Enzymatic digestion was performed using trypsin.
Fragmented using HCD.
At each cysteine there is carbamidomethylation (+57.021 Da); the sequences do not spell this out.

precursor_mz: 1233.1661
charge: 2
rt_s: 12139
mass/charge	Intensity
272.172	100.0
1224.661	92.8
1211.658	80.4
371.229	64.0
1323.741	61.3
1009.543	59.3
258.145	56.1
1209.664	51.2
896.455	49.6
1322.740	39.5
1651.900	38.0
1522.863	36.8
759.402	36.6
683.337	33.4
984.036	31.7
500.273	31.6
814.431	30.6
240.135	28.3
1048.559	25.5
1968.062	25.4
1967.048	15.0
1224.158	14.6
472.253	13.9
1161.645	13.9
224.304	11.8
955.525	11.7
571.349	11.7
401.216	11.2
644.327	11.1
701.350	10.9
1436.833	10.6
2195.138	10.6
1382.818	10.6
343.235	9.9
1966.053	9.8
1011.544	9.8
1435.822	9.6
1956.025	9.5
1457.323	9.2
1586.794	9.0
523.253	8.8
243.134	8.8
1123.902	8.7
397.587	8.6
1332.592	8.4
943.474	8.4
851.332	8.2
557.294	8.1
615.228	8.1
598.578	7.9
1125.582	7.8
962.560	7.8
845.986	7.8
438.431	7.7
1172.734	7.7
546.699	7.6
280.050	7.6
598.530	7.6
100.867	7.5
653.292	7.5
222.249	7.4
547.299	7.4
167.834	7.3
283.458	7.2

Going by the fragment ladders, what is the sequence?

Precursor at m/z 1233.1661 and 2+, hence neutral mass 2464.318 Da.

y ladder (C-terminus first), start = water + proton (19.018):
y2 272.172: +253.154 = a gap, perhaps P + R
y3 401.216: +129.044 = E
y4 472.253: +71.037 = A
y ion 759.402: +287.149 = a gap, perhaps M + R
y ion 896.455: +137.053 = H
y ion 1009.543: +113.088 = L/I
y ion 1209.664: +200.121 = a gap, perhaps L/I + S, or T + V
y ion 1322.740: +113.076 = L/I
y ion 1435.822: +113.082 = L/I
y ion 1522.863: +87.041 = S
y ion 1651.900: +129.037 = E
y ion 1966.053: +314.153 = a gap, perhaps Q + W
From the end of the y ladder to the whole peptide (MH+): 499.27 = an unread stretch

The b ladder begins at 1.007 (a proton) and is read from the N-terminus:
b2 258.145: +257.138 = a gap, perhaps E + K, or R + T
b3 371.229: +113.084 = L/I
b4 500.273: +129.044 = E
b5 557.294: +57.021 = G
b6 644.327: +87.033 = S
b7 701.350: +57.023 = G
b8 814.431: +113.081 = L/I
b9 943.474: +129.043 = E

Together the steps give <257.138>LEGSGLESLL<200.121>LH<287.149>AE<253.154>, with each open stretch written as its mass. Mass does not tell L from I, so L stands for either.

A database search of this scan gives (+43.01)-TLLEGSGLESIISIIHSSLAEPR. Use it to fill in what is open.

The gap of 257.138 is (+43.01)-TL, calculated 257.138.
The gap of 200.121 is SI, calculated 200.116.
The gap of 287.149 is SSL, calculated 287.148.
The gap of 253.154 is PR, calculated 253.154.
The whole peptide comes to 2464.317 Da, against 2464.318 measured.

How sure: almost certain, 99%
Matched peaks: 240.135 [b2-H2O], 243.134 [int LE], 258.145 [b2], 272.172 [y2], 343.235 [a3], 371.229 [b3], 401.216 [y3], 472.253 [y4], 500.273 [b4], 557.294 [b5], 644.327 [b6], 683.337 [b7-H2O], 701.350 [b7], 759.402 [y7], 814.431 [b8], 896.455 [y8], 943.474 [b9], 1009.543 [y9], 1125.582 [b11-H2O], 1209.664 [y11], 1224.158 [parent-H2O^2+], 1224.661 [parent-NH3^2+], 1322.740 [y12], 1323.741 [y12 isotope], 1435.822 [y13], 1436.833 [y13 isotope], 1522.863 [y14], 1651.900 [y15], 1966.053 [y19], 1967.048 [y19 isotope], 1968.062 [y19 2nd isotope]